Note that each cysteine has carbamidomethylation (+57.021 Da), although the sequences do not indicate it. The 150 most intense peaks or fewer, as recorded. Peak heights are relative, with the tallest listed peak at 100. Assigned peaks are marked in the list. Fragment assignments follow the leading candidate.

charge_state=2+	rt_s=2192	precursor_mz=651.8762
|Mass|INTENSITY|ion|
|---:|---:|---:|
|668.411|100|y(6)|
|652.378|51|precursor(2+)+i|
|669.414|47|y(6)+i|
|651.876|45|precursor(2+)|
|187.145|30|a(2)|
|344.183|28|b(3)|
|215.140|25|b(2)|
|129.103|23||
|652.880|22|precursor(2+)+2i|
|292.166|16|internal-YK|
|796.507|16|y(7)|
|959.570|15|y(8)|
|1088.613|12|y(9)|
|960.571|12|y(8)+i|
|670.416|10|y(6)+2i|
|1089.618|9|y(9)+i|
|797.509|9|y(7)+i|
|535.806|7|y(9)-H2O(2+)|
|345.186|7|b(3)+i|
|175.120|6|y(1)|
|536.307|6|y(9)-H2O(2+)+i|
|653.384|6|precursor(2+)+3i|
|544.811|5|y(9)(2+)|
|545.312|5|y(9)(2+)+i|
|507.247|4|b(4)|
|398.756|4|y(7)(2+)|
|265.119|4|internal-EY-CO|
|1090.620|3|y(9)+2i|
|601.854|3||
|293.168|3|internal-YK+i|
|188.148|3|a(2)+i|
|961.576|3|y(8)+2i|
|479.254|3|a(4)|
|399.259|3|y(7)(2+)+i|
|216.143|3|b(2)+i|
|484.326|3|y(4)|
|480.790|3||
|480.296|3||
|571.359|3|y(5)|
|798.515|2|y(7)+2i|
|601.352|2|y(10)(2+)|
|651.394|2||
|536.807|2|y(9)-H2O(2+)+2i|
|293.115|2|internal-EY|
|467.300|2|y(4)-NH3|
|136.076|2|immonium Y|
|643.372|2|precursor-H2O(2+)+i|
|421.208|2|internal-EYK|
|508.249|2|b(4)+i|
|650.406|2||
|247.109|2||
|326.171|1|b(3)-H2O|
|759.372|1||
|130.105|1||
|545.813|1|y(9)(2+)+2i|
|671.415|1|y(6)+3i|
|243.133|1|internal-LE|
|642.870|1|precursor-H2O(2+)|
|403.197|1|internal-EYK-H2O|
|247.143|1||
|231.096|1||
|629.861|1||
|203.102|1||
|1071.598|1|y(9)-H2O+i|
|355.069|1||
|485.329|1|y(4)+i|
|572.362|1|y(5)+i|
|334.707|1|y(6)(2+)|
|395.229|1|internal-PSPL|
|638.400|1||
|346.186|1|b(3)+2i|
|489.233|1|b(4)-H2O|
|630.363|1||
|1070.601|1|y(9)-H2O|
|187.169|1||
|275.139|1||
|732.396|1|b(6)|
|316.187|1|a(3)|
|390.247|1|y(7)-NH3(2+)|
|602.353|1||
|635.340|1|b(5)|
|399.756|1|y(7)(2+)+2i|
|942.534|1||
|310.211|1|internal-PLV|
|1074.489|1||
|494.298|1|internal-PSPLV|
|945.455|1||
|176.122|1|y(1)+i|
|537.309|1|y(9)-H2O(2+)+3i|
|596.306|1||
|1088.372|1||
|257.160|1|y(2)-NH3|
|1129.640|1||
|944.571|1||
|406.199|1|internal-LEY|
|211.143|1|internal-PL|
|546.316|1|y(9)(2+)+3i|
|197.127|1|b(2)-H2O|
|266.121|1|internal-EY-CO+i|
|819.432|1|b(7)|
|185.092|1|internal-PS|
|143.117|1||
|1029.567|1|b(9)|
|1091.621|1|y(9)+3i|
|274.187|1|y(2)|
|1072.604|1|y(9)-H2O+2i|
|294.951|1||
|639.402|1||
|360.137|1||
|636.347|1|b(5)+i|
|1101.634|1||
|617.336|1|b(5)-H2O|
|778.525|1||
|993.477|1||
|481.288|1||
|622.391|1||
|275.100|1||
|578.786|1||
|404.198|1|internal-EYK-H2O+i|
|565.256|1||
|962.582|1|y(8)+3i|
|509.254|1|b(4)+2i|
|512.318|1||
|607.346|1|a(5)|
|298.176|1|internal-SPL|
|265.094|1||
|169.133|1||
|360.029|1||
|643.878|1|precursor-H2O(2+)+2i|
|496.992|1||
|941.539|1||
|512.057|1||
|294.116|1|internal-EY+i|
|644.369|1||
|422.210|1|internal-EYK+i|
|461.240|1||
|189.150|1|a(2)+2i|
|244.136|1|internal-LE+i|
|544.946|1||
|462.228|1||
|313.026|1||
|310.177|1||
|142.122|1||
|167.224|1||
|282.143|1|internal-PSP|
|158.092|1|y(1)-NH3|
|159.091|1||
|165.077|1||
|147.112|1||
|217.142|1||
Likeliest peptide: TLEYKPSPLVR (confidence 99%)
Modifications: none | Formula: C60H99N15O17 | Mass error: +2.7 ppm | Bond coverage: 9 of 10 | Species: Homo sapiens | Residues the ladder does not order: P8-L9

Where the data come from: The sample derives from Homo sapiens. Protease for the digest: trypsin. Fragmentation type: HCD.